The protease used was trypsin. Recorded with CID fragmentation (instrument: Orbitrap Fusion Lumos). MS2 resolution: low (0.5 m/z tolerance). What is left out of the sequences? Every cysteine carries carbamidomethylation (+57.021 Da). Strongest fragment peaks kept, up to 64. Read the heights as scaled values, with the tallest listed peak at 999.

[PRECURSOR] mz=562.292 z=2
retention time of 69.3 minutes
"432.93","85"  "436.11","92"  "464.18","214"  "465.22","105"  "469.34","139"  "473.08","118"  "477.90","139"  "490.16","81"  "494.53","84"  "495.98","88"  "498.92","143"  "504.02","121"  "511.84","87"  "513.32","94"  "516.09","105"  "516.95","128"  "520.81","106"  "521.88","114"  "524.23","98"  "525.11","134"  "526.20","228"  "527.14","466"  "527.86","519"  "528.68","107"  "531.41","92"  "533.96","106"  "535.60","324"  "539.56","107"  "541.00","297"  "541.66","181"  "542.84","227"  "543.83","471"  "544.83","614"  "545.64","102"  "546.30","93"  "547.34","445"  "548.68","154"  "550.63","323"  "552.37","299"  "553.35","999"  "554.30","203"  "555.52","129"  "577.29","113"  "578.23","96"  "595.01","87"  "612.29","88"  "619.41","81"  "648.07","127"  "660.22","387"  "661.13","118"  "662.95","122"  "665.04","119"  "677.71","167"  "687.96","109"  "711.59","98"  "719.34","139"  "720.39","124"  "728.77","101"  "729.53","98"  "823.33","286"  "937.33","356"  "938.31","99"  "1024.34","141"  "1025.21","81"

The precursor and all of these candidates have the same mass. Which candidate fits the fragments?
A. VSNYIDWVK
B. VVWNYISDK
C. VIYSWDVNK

VSNYIDWVK, choice A. The b and y ions that match come to 8 for A, 2 for B and 2 for C.

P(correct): 0.98
Peak assignments: 464.18 = b4, 547.34 = y4, 553.35 = precursor-H2O++, 577.29 = b5, 660.22 = y5, 661.13 = y5 M+1, 823.33 = y6, 937.33 = y7, 938.31 = y7 M+1, 1024.34 = y8, 1025.21 = y8 M+1